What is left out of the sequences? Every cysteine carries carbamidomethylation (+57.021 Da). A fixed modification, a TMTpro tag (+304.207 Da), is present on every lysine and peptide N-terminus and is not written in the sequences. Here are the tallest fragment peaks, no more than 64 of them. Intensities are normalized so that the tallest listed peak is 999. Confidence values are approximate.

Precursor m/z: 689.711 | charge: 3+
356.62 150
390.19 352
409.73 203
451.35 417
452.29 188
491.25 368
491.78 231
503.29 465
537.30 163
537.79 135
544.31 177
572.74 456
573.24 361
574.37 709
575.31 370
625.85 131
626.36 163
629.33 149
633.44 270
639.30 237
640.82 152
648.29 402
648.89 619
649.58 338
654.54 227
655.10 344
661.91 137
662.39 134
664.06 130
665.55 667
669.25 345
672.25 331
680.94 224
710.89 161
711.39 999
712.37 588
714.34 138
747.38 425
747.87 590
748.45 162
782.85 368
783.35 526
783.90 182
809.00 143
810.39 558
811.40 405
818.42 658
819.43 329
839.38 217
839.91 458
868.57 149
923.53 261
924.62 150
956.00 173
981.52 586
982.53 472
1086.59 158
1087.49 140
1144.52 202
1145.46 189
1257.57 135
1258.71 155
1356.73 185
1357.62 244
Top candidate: DIDVAYYLVHALGTGR - 0.99
Modified residues: only the fixed ones | Chemical formula: C88[13C]7H148N22[15N]2O27 | Explained intensity: 44% | Source protein: Nucleoside-diphosphate-sugar epimerase (KY5_1007c, A0A291Q3G2) | Species: Streptomyces formicae | Observed mass: 2066.111 Da
Fragment ions: y7 = 711.39 | y6 = 574.37 | b5 = 818.42 | b10++ = 747.87 | y7 M+1 = 712.37 | b6 = 981.52 | y8 = 810.39 | b11++ = 783.35 | y5 = 503.29 | b12++ = 839.91 | b3 = 648.29 | y4 = 390.19 | b5 M+1 = 819.43 | y9 = 923.53 | b5++ = 409.73 | b7 = 1144.52 | b9 = 1356.73 | y13++ = 710.89 | y10 = 1086.59 | y9 M+1 = 924.62 | b8++ = 629.33 | b8 = 1257.57

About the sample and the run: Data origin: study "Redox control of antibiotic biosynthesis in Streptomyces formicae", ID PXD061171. Sample: Streptomyces formicae. Sample details: material: whole-cell biomass; medium: SFM agar; time: 5 days growth. Digested with trypsin. The instrument in this experiment was Orbitrap Eclipse; ions were fragmented by CID. Expect fragment mass errors of up to 0.5 m/z.